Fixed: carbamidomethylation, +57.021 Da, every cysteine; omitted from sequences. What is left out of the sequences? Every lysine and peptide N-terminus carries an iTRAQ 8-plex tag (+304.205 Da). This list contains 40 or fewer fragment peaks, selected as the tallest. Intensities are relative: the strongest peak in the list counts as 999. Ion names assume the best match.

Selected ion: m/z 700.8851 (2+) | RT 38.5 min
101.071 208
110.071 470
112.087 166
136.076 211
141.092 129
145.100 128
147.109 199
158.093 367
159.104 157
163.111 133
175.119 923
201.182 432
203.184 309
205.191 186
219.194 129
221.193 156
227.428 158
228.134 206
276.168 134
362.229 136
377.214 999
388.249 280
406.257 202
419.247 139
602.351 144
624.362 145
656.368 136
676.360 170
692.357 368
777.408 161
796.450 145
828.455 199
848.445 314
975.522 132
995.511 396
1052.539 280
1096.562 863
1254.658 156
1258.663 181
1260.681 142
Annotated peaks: y1 +R 175.119, y2 +T 276.168, y3 +T 377.214, y6 +ALD 676.360, y7 +T 777.408, y8 +A 848.445, y9 +F 995.511, b1 +T 406.257, b3 +FA 624.362, b5 +TA 796.450, y1-NH3 158.093, imm. R-NH3 112.087
Peptide call: TFATALDTTR
Estimated confidence: 99%
PTMs: only the fixed ones; Share of listed intensity explained: 39%; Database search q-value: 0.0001; Order not fixed by the main ion series: L6-D7

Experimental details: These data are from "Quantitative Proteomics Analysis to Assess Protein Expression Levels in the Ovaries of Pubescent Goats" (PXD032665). The sample derives from Capra hircus. Experimental condition: strain: Anhui white goat; material: ovary; itraq mix: prepubertal and pubertal ovaries. Enzymatic digestion was performed using trypsin. Spectra from Q Exactive HF.